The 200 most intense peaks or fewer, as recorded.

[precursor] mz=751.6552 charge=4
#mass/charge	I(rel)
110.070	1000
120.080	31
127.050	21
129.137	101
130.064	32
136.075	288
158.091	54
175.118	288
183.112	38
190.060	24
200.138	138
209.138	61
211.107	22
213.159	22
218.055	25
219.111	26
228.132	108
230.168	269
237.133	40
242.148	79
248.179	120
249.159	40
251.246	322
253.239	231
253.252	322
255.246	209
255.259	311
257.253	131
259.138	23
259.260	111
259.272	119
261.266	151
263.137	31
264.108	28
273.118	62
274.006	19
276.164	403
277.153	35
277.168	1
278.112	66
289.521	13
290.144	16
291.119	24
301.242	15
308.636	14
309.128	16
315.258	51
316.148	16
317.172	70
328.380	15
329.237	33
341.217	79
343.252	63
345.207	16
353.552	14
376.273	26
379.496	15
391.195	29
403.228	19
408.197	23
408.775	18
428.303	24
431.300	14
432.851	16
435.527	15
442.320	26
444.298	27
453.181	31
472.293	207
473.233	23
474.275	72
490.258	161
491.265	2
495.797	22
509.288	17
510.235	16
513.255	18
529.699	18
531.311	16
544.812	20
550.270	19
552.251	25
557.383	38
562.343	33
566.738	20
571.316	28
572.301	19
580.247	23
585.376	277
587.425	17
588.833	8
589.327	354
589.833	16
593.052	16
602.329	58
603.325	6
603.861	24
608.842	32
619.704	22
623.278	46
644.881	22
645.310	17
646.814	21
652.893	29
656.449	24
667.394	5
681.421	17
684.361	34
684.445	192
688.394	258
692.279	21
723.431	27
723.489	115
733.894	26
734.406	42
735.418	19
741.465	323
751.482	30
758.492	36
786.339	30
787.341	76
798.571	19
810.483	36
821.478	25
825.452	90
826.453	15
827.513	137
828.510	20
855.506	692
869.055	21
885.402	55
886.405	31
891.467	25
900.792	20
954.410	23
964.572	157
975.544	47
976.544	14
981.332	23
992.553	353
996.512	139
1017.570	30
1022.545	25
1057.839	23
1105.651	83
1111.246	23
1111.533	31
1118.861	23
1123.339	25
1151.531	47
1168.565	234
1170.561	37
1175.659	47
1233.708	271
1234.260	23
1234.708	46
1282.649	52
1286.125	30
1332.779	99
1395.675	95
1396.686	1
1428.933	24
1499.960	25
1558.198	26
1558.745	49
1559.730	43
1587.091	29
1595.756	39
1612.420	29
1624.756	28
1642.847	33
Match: [+229.1629]-LEIVGNHLQVLYNLGDGNHVVSLDR 99%
PTMs: a TMT 6/10/11-plex tag on the N-terminus; Formula: C130[13C]4H216N37[15N]O40; Theoretical neutral mass: 3002.6141 Da; Mass error: -7.4 ppm; Matched intensity: 60%; Bond coverage: 22 of 24; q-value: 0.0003
Interpreted peaks: y1 +R (175.118); y2 +D (290.144); y3 +L (403.228); y4 +S (490.258); y5 +V (589.327); y6 +V (688.394); y7 +H (825.452); y9 +GN (996.512); y10 +D (1111.533); y11 +G (1168.565); y13 +NL (1395.675); y14 +Y (1558.745); b1 +[+229.1629]-L (343.252); b2 +E (472.293); b3 +I (585.376); b4 +V (684.445); b5 +G (741.465); b6 +N (855.506); b7 +H (992.553); b8 +L (1105.651); b9 +Q (1233.708); b10 +V (1332.779); b11 2+ +L (723.431); y1-NH3 (158.091); y2-NH3 (273.118); y4-NH3 (473.233); y5-H2O (571.316); y5-NH3 (572.301); y11-NH3 (1151.531); b7-NH3 (975.544); b8-NH3 2+ (544.812); b9-NH3 2+ (608.842); a1 (315.258); a2 (444.298); a3 (557.383); a4 (656.449); a6 (827.513); a7 (964.572); internal-QV-CO (200.138); internal-HV-CO (209.138); internal-IV (213.159); internal-QV (228.132); internal-HV (237.133); internal-LQ (242.148); internal-LY-CO (249.159); internal-LY (277.153); internal-YN (278.112); internal-GNH (309.128); internal-SLD (316.148); internal-LQV (341.217); internal-LYN (391.195); internal-VGNH (408.197); imm H (110.070); imm Y (136.075); tag ion (230.168); tag reporter (129.137); y4 M+1 (491.265); y7 M+1 (826.453); a6 M+1 (828.510); b7-NH3 M+1 (976.544); b9 M+1 (1234.708); y13 M+1 (1396.686)

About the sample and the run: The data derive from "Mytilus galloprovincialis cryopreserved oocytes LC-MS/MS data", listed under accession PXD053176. The origin of the sample is Mytilus galloprovincialis. Sample details: material: oocytes; multiplexed conditions: seawater control, DMSO 1.5 M, ethylene glycol 1.5 M, each cryoprotectant with flash freezing or monitored slow freezing; fraction: 7. Protein cleavage by trypsin. Acquisition was done on LTQ Orbitrap Elite.